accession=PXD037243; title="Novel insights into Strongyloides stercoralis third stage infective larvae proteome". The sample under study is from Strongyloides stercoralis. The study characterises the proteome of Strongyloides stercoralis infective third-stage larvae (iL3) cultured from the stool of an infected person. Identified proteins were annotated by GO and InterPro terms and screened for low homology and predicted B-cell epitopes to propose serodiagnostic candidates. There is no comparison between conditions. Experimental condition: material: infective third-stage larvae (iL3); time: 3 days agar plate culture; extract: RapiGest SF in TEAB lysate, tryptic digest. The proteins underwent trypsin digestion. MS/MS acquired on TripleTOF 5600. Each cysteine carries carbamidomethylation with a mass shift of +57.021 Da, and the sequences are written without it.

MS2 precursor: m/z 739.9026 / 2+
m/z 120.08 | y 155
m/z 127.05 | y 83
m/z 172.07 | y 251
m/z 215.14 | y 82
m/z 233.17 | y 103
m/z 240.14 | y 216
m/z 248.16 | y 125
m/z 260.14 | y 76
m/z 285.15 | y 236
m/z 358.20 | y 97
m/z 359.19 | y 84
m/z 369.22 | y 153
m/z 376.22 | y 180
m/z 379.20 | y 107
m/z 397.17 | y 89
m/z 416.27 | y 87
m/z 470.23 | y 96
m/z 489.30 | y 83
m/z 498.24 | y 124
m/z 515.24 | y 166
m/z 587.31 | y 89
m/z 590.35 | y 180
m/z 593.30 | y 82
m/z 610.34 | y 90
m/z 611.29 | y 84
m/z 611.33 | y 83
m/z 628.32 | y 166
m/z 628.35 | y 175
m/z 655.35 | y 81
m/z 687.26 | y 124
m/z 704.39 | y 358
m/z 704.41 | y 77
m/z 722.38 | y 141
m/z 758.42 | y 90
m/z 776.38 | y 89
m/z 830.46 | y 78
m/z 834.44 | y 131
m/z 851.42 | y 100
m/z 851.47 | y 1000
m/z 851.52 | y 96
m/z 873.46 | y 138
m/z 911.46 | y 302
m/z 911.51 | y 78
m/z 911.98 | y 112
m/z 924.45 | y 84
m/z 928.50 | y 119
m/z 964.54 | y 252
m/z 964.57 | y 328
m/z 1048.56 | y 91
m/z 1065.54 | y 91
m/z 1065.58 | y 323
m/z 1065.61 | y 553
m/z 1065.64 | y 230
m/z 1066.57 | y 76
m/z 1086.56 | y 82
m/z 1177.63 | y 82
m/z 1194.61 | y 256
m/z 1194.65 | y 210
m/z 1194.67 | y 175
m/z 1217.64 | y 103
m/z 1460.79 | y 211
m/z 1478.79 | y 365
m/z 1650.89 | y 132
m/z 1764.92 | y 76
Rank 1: GNLETLFNTLQTK
Probability correct: 0.99
Mods: none
Molecular formula: C65H107N17O22
Explained intensity: 43%
Bonds covered: 10 of 12
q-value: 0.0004
Source protein: Alpha-actinin, sarcomeric (A0A913I904)
Protein positions: 362-374
Organism: Strongyloides stercoralis
Measured neutral mass: 1477.791 Da
Order taken from the database: G1-N2, T12-K13
Fragment matches:
m/z 851.47: y7
m/z 704.39: y6
m/z 1065.58: y9
m/z 964.54: y8
m/z 172.07: b2
m/z 285.15: b3
m/z 1194.65: y10
m/z 376.22: y3
m/z 590.35: y5
m/z 628.32: b6
m/z 515.24: b5
m/z 120.08: imm F
m/z 834.44: y7-NH3
m/z 248.16: y2
m/z 358.20: y3-H2O
m/z 1048.56: y9-NH3
m/z 397.17: b4-NH3
m/z 611.29: b6-NH3
m/z 359.19: y3-NH3
m/z 489.30: y4
m/z 1086.56: b10-NH3
m/z 1177.63: y10-NH3
m/z 215.14: internal TL